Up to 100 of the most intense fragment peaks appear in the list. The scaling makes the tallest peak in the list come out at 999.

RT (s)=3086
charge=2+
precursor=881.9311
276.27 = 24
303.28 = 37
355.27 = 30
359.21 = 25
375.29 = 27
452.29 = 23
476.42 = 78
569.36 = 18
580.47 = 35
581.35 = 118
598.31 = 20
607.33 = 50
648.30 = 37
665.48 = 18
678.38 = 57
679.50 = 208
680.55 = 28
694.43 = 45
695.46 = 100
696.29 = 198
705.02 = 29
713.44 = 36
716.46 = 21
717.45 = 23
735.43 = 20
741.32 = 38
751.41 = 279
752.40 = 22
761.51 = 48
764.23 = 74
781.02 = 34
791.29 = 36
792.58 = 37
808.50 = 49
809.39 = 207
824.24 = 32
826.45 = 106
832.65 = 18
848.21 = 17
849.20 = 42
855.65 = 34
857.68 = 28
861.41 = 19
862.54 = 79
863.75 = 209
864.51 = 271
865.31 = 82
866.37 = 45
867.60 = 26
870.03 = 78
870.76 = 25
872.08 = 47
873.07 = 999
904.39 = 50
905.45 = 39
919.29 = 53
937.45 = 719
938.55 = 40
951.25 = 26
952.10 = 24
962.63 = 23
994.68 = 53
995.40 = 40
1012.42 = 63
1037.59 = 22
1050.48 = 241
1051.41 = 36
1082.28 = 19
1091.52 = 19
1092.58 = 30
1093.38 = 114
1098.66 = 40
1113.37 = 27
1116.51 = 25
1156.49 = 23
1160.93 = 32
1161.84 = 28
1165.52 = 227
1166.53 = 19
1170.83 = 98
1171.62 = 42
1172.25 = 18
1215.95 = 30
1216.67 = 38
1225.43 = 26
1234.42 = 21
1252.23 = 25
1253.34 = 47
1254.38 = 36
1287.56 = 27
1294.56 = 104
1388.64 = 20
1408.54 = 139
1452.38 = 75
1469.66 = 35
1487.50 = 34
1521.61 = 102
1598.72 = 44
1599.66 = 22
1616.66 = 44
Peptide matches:
* QLLNEDIGEGSMTVEK | firm, 99%
Modified residues: none; Elemental formula: C73H123N19O29S; Monoisotopic mass: 1761.8455 Da; Precursor mass error: +1.2 ppm; Share of listed intensity explained: 57%; Backbone bonds with an ion: 13 of 15; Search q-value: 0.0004; Measured neutral mass: 1761.848 Da
Labelled peaks:
- y2, 276.27
- b3, 355.27
- y3, 375.29
- b4-NH3, 452.29
- b5-NH3, 581.35
- b5, 598.31
- y5, 607.33
- y6, 694.43
- b6-H2O, 695.46
- b6-NH3, 696.29
- b6, 713.44
- y7, 751.41
- y7 isotope, 752.40
- b7-H2O, 808.50
- b7-NH3, 809.39
- b7, 826.45
- prec-H2O 2+, 873.07
- y9, 937.45
- y9 isotope, 938.55
- b9-NH3, 995.40
- b9, 1012.42
- y10, 1050.48
- b11, 1156.49
- y11, 1165.52
- y11 isotope, 1166.53
- b12, 1287.56
- y12, 1294.56
- b13, 1388.64
- y13, 1408.54
- b14-H2O, 1469.66
- y14, 1521.61
- b15-H2O, 1598.72
- b15, 1616.66

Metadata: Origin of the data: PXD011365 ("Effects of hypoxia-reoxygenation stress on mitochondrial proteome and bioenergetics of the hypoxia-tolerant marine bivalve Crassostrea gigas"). The biological material was derived from Magallana gigas. Sample conditions: material: gill mitochondria. The protease used was trypsin. Acquired with CID fragmentation. Low-resolution MS/MS; allow 0.5 m/z on fragment masses.